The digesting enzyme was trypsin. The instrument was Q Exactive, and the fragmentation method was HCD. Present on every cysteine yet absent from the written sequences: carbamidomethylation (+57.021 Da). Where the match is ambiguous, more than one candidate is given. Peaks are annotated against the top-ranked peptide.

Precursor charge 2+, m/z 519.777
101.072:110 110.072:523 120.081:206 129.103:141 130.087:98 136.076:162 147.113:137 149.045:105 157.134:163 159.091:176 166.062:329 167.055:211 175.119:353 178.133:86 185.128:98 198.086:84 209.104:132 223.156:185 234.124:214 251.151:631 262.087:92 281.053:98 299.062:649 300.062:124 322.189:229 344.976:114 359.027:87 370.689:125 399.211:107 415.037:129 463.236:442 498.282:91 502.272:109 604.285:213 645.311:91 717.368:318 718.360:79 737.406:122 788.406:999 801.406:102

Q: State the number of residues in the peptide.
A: Length: 8 residues.

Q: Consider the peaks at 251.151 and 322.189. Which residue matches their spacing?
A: The peaks are 71.038 apart, matching alanine (A) with residue mass 71.037.

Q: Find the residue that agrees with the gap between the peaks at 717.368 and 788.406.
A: Observed 71.038, residue mass 71.037, matched to alanine (A).

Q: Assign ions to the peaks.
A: y1 +R = 175.119, y4 +WQD = 604.285, y5 +L = 717.368, y6 +A = 788.406, y7++ +H = 463.236, b2 +LH = 251.151, b3 +A = 322.189, a2 = 223.156, AL-CO internal = 157.134, AL internal = 185.128, HA internal = 209.104, immonium Q = 101.072, immonium H = 110.072, immonium W = 159.091

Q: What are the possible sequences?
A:
* LHALWQDR, probability 99%

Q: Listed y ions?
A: y1, y4, y5, y6 and y7.

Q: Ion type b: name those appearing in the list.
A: b2 and b3.